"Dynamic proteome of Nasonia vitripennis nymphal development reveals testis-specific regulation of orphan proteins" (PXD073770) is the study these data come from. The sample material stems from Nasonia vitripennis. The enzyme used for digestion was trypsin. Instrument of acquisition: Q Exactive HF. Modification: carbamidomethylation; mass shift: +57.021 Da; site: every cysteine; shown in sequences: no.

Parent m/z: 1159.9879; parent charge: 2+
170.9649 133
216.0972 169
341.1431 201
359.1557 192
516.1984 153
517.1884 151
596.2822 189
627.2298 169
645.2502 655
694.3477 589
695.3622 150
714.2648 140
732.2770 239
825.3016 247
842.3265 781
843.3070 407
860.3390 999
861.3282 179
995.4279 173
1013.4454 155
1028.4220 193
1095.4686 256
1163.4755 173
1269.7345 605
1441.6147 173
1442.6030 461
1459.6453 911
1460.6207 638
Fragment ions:
ion	m/z
y12	1163.4755
y15	1459.6453
b2	216.0972
b5	516.1984
b6	645.2502
b7	732.2770
b8	860.3390
b10	1028.4220
y4-H2O	359.1557
y15-H2O	1441.6147
y15-NH3	1442.6030
b6-H2O	627.2298
b7-H2O	714.2648
b8-H2O	842.3265
b8-NH3	843.3070
Ranked matches:
1) SQDGQESQPAQNNASNNTAEGTA (0.90)
Chemical formula: C88H139N31O43; Calculated monoisotopic mass: 2317.9643 Da; Mass error: -1.3 ppm; Matched intensity: 61%; Bonds covered: 7 of 22; From protein: CSD domain-containing protein (A0A7M7TAQ5); Location: 292-314; Organism: Nasonia vitripennis